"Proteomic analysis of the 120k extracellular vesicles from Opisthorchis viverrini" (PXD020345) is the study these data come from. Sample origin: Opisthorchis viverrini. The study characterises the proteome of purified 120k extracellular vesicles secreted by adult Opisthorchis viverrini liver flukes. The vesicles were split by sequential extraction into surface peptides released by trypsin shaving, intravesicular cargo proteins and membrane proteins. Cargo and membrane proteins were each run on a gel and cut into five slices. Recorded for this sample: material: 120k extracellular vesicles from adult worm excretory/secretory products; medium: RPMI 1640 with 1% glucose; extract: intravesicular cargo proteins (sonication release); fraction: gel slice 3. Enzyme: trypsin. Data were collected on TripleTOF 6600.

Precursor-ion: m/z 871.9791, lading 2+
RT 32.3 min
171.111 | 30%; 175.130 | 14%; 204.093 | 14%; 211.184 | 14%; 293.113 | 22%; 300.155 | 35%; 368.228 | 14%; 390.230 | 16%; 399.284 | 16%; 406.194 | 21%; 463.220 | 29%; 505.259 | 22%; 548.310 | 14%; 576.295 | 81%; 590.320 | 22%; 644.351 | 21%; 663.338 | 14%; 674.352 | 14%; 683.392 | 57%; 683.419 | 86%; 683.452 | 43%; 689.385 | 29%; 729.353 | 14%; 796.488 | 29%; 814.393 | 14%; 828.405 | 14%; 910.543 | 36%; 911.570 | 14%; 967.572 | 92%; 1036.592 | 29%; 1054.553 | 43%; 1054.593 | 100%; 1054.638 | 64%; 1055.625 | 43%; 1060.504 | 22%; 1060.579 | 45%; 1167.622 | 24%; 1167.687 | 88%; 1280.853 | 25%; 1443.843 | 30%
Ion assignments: 171.111 = b2, 293.113 = internal EY, 300.155 = b3, 406.194 = internal EYL, 463.220 = b4, 505.259 = internal VEYL, 548.310 = a5, 576.295 = b5, 683.419 = y6, 689.385 = b6, 796.488 = y7, 910.543 = y8, 967.572 = y9, 1036.592 = y10-H2O, 1054.593 = y10, 1060.579 = b10, 1167.687 = y11, 1443.843 = y13
Call: AVEYLLSGNIPNVVVR [high, 90%]
Modifications: none
Chemical formula: C79H131N21O23
Monoisotopic mass: 1741.9727 Da
Explained intensity: 60%
Precursor neutral mass: 1741.944 Da
Order not fixed by the main ion series: A1-V2, P11-R16